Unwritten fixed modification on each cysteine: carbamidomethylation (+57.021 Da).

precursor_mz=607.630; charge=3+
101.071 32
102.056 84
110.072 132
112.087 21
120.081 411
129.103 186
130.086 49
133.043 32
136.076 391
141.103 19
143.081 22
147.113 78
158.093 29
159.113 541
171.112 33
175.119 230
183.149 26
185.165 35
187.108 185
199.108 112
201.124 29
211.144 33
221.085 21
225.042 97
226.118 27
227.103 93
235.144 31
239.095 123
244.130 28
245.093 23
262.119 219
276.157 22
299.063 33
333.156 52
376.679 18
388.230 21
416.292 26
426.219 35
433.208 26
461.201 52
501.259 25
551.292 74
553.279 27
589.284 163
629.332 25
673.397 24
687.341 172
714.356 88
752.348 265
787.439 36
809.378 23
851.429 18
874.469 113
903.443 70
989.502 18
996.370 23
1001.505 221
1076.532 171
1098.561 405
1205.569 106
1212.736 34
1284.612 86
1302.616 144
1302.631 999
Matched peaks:
m/z 1302.631: y11
m/z 159.113: a2
m/z 120.081: imm. F
m/z 175.119: y1
m/z 262.119: int. FN
m/z 187.108: b2
m/z 687.341: y12++
m/z 1076.532: y9
m/z 874.469: y7
m/z 199.108: int. PE-CO
m/z 1205.569: y10
m/z 227.103: int. PE
m/z 1284.612: y11-H2O
m/z 102.056: imm. E
m/z 333.156: int. FNA
m/z 787.439: y6
m/z 101.071: imm. Q
m/z 158.093: y1-NH3
m/z 416.292: y3
m/z 673.397: y5
m/z 809.378: y14-NH3++
m/z 112.087: imm. R-NH3
m/z 989.502: y8
Interpretation: SVFNAPESDSNQELKR
Match probability: 0.99
Also possible: none
Mods: none; Molecular formula: C76H121N23O29; Calculated monoisotopic mass: 1819.8701 Da; Explained intensity: 54%; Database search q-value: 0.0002; Organism: Trypanosoma brucei; Precursor neutral mass: 1819.868 Da; Residues the ladder does not order: S1-V2, F3-N4, Q12-E13, L14-K15

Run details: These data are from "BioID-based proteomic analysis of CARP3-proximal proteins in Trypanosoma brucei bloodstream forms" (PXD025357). The sample was obtained from Trypanosoma brucei. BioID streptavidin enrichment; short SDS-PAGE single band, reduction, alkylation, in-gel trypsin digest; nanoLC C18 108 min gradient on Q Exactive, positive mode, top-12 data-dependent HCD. Sample details: material: cells; time: bloodstream form. The peptides result from digestion with trypsin. For these measurements the instrument was Q Exactive. The peak lists were processed by MaxQuant, which moves fragments of known charge to their 1+ m/z.